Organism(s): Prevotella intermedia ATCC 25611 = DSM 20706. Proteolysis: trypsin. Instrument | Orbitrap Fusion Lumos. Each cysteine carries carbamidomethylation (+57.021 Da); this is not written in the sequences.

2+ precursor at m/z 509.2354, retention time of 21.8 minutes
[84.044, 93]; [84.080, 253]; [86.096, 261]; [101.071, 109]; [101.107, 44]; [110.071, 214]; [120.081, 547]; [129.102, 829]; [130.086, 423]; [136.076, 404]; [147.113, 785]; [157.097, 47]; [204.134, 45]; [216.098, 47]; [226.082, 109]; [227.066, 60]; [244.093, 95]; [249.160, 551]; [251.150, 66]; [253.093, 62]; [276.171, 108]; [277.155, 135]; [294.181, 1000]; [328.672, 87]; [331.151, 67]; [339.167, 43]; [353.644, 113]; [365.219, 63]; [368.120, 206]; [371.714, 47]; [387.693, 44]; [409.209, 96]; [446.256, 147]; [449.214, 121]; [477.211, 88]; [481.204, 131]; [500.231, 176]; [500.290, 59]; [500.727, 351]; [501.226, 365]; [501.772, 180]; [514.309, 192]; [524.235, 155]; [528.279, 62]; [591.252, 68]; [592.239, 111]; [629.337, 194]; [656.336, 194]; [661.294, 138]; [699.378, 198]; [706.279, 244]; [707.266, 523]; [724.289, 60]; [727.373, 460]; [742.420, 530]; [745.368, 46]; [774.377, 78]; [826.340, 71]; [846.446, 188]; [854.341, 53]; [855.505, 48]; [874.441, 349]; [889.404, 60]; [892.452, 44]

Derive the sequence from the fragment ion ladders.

Given a precursor m/z of 509.2354 and a charge of 2+, the neutral mass equals 1016.456 Da.

Series: y; read from: C-terminus; start: water plus a proton (19.018):
y1 147.113: +128.095 = K
y2 294.181: +147.068 = F
y3 409.209: +115.028 = D
y4 524.235: +115.026 = D
y5 661.294: +137.059 = H
y6 774.377: +113.083 = L/I
y7 889.404: +115.027 = D
Last y ion to whole peptide (MH+): 128.06 = Q

For the b series, read from the N-terminus and start from a proton (1.007):
b2 244.093: +243.086 = a mass that would fit D + Q, or E + N, or G + W
b(n) 724.289: +480.196 = an unassigned stretch
How far from the last b ion to MH+ minus water? 275.16 = a mass that would fit F + K

So the match is QDLHDDFK, and its mass works out to 1016.456 Da. The mass differences alone cannot distinguish L from I.

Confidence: secure
Fragment ions:
y1: 147.113
y2: 294.181
y3: 409.209
y4: 524.235
y5: 661.294
y5(2+): 331.151
y6: 774.377
y6(2+): 387.693
y7: 889.404
b2: 244.093
b6: 724.289
y1-18: 129.102
y1-17: 130.086
y2-18: 276.171
y2-17: 277.155
b2-18: 226.082
b2-17: 227.066
b3-18: 339.167
b4-17: 477.211
b5-18: 591.252
b5-17: 592.239
b6-18: 706.279
b6-17: 707.266
b6-18(2+): 353.644
a1: 101.071
a2: 216.098
p-18(2+): 500.231
p-17(2+): 500.727
internal LH: 251.150
internal HD: 253.093
internal HDD: 368.120
internal DLHD: 481.204
Imm-Q-17: 84.044
Imm-K-17: 84.080
Imm-L/I: 86.096
Imm-K: 101.107
Imm-H: 110.071
Imm-F: 120.081
p-17(2+) iso1: 501.226